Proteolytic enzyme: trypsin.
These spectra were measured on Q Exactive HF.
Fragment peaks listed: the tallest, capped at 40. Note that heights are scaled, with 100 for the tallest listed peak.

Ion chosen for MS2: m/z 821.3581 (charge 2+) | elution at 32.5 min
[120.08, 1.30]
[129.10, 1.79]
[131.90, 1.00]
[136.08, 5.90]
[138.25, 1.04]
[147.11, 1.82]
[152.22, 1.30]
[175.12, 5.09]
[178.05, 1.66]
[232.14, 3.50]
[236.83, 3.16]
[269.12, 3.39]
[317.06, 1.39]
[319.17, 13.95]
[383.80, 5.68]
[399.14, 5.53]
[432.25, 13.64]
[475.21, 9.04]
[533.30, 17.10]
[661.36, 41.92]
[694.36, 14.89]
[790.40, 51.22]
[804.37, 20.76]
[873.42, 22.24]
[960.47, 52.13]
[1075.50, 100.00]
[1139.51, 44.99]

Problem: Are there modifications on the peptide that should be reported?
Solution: Yes, cyclisation to pyroglutamate on the N-terminus and oxidation on M7.

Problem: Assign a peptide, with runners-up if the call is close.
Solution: [-17.0265]-QDYIDSM[+15.9949]EGATLSGR, probability 99%

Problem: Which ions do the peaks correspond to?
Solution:
1075.50	y11-CH4SO
960.47	y10-CH4SO
790.40	y8
1139.51	y11
661.36	y7
533.30	y5
319.17	y3
432.25	y4
136.08	immonium Y
175.12	y1
232.14	y2